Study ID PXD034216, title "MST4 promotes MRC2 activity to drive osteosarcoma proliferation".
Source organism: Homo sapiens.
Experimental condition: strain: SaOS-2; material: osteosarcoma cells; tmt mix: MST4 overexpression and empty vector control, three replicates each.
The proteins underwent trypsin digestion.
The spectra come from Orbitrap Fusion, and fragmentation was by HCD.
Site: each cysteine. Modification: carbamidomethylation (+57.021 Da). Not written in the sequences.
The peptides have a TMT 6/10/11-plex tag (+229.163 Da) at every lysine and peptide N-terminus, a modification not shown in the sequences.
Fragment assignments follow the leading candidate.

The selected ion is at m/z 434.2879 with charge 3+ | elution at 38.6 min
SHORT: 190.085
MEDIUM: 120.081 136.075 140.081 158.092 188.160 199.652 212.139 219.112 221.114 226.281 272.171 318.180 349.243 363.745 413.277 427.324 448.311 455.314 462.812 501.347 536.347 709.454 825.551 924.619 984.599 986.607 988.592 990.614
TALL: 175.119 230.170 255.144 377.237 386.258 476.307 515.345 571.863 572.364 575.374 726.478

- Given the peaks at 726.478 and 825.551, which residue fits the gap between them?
  The difference is 99.073, which corresponds to valine (V), residue mass 99.068.

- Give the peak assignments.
  175.119 is y1 +R, 272.171 is y2 +P, 726.478 is y4 +PK, 363.745 is y4++, 825.551 is y5 +V, 413.277 is y5++, 924.619 is y6 +V, 462.812 is y6++, 377.237 is b1 +F, 476.307 is b2 +V, 575.374 is b3 +V, 515.345 is b5++ +PK, 158.092 is y1-NH3, 255.144 is y2-NH3, 709.454 is y4-NH3, 349.243 is a1, 448.311 is a2, 427.324 is internal PK-CO, 455.314 is internal PK, 120.081 is immonium F, 230.170 is cleaved tag

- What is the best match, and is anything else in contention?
  FVVPKPR
Reliability: high